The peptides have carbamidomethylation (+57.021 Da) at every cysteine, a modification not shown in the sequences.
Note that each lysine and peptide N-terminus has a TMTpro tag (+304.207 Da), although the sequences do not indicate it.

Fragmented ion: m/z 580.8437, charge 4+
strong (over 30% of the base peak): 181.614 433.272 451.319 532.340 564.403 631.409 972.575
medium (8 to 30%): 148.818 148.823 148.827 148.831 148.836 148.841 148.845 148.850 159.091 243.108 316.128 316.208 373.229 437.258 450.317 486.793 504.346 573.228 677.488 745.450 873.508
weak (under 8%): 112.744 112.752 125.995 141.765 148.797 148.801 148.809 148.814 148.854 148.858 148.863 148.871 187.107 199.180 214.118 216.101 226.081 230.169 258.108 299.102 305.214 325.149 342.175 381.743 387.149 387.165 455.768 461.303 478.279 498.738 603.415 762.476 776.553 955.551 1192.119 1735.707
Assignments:
451.319,y1
564.403,y2
532.340,b2
433.272,b1
631.409,b3
972.575,b6
873.508,b5
159.091,imm. W
745.450,b4
316.128,int. WE
243.108,int. NQ
677.488,y3
504.346,a2
342.175,int. VNQ
387.165,int. WEA
305.214,cleaved tag
603.415,a3
955.551,b6-NH3
258.108,int. AAD
387.149,int. EAAD
776.553,y4
214.118,int. VN
Candidates, best first:
#1 QVVNQVWEAADVLIK, probability 99%
PTMs: only the fixed ones; Monoisotopic mass: 2319.3448 Da; Share of listed intensity explained: 60%; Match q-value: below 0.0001; Protein: E3 ubiquitin-protein ligase HUWE1 (HUWE1, Q7Z6Z7); Protein positions: 1483-1497; Protein's organism: Homo sapiens; Measured neutral mass: 2319.346 Da; Stretches of unproven order: W7-D11

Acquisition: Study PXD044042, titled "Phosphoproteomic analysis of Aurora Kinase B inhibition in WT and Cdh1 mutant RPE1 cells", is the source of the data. The analysed material came from Homo sapiens. Experimental condition: strain: RPE1; material: cells; tmt mix: wild type and Cdh1 mutant, barasertib and untreated. Cleavage enzyme: trypsin. Data were collected with HCD fragmentation on Orbitrap Eclipse.